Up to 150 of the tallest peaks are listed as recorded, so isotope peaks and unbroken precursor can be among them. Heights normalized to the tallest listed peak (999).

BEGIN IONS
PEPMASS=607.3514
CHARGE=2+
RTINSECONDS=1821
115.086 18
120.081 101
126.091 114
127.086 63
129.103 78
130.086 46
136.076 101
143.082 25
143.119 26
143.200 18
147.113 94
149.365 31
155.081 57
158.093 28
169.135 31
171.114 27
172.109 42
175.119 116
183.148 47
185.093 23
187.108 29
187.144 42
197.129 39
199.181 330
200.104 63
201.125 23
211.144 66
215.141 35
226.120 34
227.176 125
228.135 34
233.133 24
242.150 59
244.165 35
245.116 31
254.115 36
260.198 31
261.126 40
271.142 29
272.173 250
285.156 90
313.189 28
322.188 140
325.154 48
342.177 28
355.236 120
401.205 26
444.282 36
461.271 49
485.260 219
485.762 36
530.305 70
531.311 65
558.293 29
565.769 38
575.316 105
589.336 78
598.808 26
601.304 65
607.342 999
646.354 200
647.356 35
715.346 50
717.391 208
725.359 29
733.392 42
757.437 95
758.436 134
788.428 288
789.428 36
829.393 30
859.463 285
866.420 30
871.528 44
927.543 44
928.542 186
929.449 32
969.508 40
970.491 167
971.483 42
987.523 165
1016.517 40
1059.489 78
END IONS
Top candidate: IIQAAAANSNLK [0.99]
Mods: none
Calculated monoisotopic mass: 1212.6826 Da
Matched intensity: 44%
Cleavages seen: 9 of 11
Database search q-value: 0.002
Precursor neutral mass: 1212.688 Da
Peaks accounted for: 115.086 int AA-28; 129.103 y1-18; 130.086 y1-17; 143.082 int AA; 147.113 y1; 172.109 int QA-28; 199.181 a2; 200.104 int QA; 227.176 b2; 228.135 int NL; 242.150 int IQ; 260.198 y2; 271.142 int QAA; 285.156 int AAAA; 313.189 int IQA; 342.177 int QAAA; 355.236 b3; 461.271 y4; 485.260 y10-18^2; 485.762 y10-18^2 isotope; 558.293 y5-17; 575.316 y5; 646.354 y6; 647.356 y6 isotope; 717.391 y7; 788.428 y8; 789.428 y8 isotope; 859.463 y9; 969.508 y10-18; 970.491 y10-17; 987.523 y10

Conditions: The protease used was trypsin. Spectra were acquired on Orbitrap Fusion Lumos.